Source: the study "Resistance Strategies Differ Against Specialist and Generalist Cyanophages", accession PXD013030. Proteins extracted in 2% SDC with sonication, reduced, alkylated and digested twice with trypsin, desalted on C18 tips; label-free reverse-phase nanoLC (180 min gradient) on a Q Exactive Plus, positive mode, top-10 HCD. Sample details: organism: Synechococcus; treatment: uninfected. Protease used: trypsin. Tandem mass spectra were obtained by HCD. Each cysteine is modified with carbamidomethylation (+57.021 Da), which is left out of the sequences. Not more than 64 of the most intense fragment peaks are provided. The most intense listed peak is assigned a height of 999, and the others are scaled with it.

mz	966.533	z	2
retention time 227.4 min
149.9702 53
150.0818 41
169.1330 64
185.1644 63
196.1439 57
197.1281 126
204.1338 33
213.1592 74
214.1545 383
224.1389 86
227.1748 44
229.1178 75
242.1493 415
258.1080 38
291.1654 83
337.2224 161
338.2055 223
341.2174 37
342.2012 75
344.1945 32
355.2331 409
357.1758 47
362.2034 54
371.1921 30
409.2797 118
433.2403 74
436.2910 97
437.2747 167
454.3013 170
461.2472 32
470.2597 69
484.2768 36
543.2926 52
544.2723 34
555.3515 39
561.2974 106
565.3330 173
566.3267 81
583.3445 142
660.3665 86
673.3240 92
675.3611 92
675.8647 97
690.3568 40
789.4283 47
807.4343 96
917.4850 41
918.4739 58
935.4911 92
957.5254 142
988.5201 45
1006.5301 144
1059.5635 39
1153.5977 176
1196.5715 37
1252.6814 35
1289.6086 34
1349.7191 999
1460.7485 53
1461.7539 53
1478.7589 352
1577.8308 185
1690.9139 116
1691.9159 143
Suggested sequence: QILVEPVFAQFVQAASGK
Confidence: near certain, 99%
Modified residues: none | Elemental formula: C90H142N22O25 | Share of listed intensity explained: 88% | Bonds covered: 14 of 17 | Order not fixed by the main ion series: Q1-I2, P6-V7, G17-K18
Peaks accounted for:
169.1330	int PV-CO
185.1644	int LV-CO
197.1281	int PV
204.1338	y2
213.1592	int LV
214.1545	a2
224.1389	b2-H2O
227.1748	int IL
229.1178	int VE
242.1493	b2
291.1654	y3
337.2224	b3-H2O
338.2055	b3-NH3
342.2012	int LVE
344.1945	y4-H2O
355.2331	b3
362.2034	y4
433.2403	y5
436.2910	b4-H2O
437.2747	b4-NH3
454.3013	b4
543.2926	y6-H2O
544.2723	y6-NH3
555.3515	a5
561.2974	y6
565.3330	b5-H2O
583.3445	b5
660.3665	y7
675.3611	y13²⁺
675.8647	y13²⁺+i
690.3568	int PVFAQF
807.4343	y8
917.4850	y9-H2O
918.4739	y9-NH3
935.4911	y9
957.5254	parent-H2O²⁺
988.5201	y10-H2O
1006.5301	y10
1153.5977	y11
1349.7191	y13
1460.7485	y14-H2O
1461.7539	y14-H2O+i
1478.7589	y14
1577.8308	y15
1690.9139	y16
1691.9159	y16+i